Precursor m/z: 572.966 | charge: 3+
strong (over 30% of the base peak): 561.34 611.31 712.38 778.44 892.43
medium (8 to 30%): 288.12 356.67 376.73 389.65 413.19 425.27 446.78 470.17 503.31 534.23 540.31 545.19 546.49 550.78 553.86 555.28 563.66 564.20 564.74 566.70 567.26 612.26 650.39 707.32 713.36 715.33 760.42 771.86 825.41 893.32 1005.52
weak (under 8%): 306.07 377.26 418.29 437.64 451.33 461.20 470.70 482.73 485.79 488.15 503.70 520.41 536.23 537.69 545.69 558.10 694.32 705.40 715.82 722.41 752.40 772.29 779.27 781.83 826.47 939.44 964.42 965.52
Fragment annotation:
  288.12 y2
  356.67 y6^2+ or y10^3+
  413.19 y7^2+
  425.27 y3
  446.78 b6^2+
  470.17 y8^2+
  503.31 b7^2+
  534.23 y10^2+
  540.31 y4
  553.86 b8^2+
  567.26 precursor-18^3+
  611.31 y5
  612.26 y5 isotope
  650.39 b3
  694.32 y6-18
  707.32 b4
  712.38 y6
  713.36 y6 isotope
  715.33 b11^2+
  760.42 b5-18
  771.86 b12^2+
  778.44 b5
  779.27 b5 isotope
  825.41 y7
  826.47 y7 isotope
  892.43 b6
  893.32 b6 isotope
  939.44 y8
  1005.52 b7
Leading candidate: (+304.21)-TEDGANITADHIR 0.99
Mods: a TMTpro tag on the N-terminus
Theoretical neutral mass: 1715.8763 Da
Share of listed intensity explained: 65%
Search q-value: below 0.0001
Residues whose order the peaks leave open: T1-D3

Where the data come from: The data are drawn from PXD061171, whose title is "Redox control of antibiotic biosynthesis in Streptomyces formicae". The sample comes from Streptomyces formicae. Sample conditions: material: whole-cell biomass; medium: SFM agar; time: 5 days growth. Cleavage enzyme: trypsin. Instrument: Orbitrap Eclipse (fragmentation by CID). Fragments were measured at unit resolution, so match them within 0.5 m/z.